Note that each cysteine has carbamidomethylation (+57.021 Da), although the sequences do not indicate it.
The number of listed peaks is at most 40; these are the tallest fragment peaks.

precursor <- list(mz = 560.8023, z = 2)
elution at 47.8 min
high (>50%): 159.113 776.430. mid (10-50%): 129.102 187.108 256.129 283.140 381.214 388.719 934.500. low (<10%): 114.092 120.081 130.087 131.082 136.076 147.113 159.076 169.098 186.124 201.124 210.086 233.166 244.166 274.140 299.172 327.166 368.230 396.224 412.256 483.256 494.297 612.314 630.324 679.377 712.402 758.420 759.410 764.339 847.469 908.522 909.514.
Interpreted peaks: {"immonium F": 120.081, "y1-H2O": 129.102, "y1-NH3": 130.087, "int SA-CO": 131.082, "y1": 147.113, "int SA": 159.076, "a2": 159.113, "b2-H2O": 169.098, "b2": 187.108, "int IS": 201.124, "b3-H2O": 256.129, "b3": 274.140, "int PGQ": 283.140, "int GQI": 299.172, "b4-H2O": 327.166, "y3": 381.214, "y7^2+": 388.719, "int PGQI": 396.224, "int PGQIS": 483.256, "y4": 494.297, "int PGQISF": 630.324, "y6": 679.377, "y7-H2O": 758.420, "y7-NH3": 759.410, "y7": 776.430, "y8": 847.469, "y9": 934.500}
Peptide matches: {"SVSAPGQISFK": 0.99}
PTMs: none
Monoisotopic mass: 1119.5924 Da
Error: -2.1 ppm
Explained intensity: 89%
Source protein: 3-dehydroquinate dehydratase (aroD, Q186A6)
Measured neutral mass: 1119.590 Da
Order taken from the database: S1-V2, G6-Q7, S9-F10

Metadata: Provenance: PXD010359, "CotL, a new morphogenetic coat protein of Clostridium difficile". This one is from Clostridioides difficile 630. Spore protein pellets in 8 M urea/100 mM NH4HCO3, sonicated, reduced (TCEP), alkylated (iodoacetamide), digested with Lys-C then trypsin, C18 desalted; nLC-1000 coupled to Q Exactive HF, DDA. Conditions of this sample: strain: 630; material: spores; extract: total spore proteins, urea 8 M. The protein sample was treated with trypsin for digestion. Data were collected with HCD fragmentation on Q Exactive HF.